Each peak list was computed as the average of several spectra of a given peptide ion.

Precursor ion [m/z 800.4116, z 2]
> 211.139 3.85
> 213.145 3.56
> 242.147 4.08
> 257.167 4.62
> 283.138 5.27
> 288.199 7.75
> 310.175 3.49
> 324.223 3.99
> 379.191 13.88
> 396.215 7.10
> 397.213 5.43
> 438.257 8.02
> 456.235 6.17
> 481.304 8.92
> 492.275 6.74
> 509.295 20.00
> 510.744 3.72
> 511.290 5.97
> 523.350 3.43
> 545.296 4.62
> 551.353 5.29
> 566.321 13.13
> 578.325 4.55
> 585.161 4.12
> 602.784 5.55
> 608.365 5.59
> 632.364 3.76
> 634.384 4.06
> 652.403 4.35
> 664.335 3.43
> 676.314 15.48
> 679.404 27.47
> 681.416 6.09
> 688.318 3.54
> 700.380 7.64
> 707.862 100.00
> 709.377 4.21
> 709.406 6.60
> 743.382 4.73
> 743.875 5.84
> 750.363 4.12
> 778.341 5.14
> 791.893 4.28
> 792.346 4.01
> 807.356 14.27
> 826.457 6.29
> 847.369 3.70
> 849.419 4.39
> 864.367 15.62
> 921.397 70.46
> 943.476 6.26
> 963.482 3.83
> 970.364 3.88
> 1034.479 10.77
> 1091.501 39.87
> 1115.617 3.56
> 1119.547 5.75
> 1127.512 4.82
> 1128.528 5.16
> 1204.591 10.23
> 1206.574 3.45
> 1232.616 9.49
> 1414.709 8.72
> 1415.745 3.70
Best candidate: NAPLLGLGGMSDADLR
Certainty: high, 99%
Molecular formula: C67H114N20O23S
Calculated mass: 1598.8086 Da
Share of listed intensity explained: 69%
Cleavages seen: 11 of 15
Order not shown by the fragments: S11-D14, L15-R16
Peak annotations:
> 211.139 3.85 "internal-PL"
> 213.145 3.56 "?"
> 242.147 4.08 "?"
> 257.167 4.62 "?"
> 283.138 5.27 "b3"
> 288.199 7.75 "y2"
> 310.175 3.49 "?"
> 324.223 3.99 "internal-PLL"
> 379.191 13.88 "b4-NH3"
> 396.215 7.10 "b4"
> 397.213 5.43 "?"
> 438.257 8.02 "?"
> 456.235 6.17 "?"
> 481.304 8.92 "a5"
> 492.275 6.74 "b5-NH3"
> 509.295 20.00 "b5"
> 510.744 3.72 "?"
> 511.290 5.97 "?"
> 523.350 3.43 "?"
> 545.296 4.62 "?"
> 551.353 5.29 "internal-PLLGLG"
> 566.321 13.13 "b6"
> 578.325 4.55 "?"
> 585.161 4.12 "?"
> 602.784 5.55 "y12^2"
> 608.365 5.59 "?"
> 632.364 3.76 "?"
> 634.384 4.06 "?"
> 652.403 4.35 "?"
> 664.335 3.43 "?"
> 676.314 15.48 "y6"
> 679.404 27.47 "b7"
> 681.416 6.09 "?"
> 688.318 3.54 "?"
> 700.380 7.64 "?"
> 707.862 100.00 "y14^2"
> 709.377 4.21 "?"
> 709.406 6.60 "?"
> 743.382 4.73 "y15^2"
> 743.875 5.84 "y15^2+i"
> 750.363 4.12 "?"
> 778.341 5.14 "?"
> 791.893 4.28 "precursor-NH3^2"
> 792.346 4.01 "?"
> 807.356 14.27 "y7"
> 826.457 6.29 "?"
> 847.369 3.70 "?"
> 849.419 4.39 "?"
> 864.367 15.62 "y8"
> 921.397 70.46 "y9"
> 943.476 6.26 "?"
> 963.482 3.83 "?"
> 970.364 3.88 "?"
> 1034.479 10.77 "y10"
> 1091.501 39.87 "y11"
> 1115.617 3.56 "?"
> 1119.547 5.75 "?"
> 1127.512 4.82 "?"
> 1128.528 5.16 "?"
> 1204.591 10.23 "y12"
> 1206.574 3.45 "?"
> 1232.616 9.49 "?"
> 1414.709 8.72 "y14"
> 1415.745 3.70 "?"

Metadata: Sample from Zea mays. The fragments were produced by CID.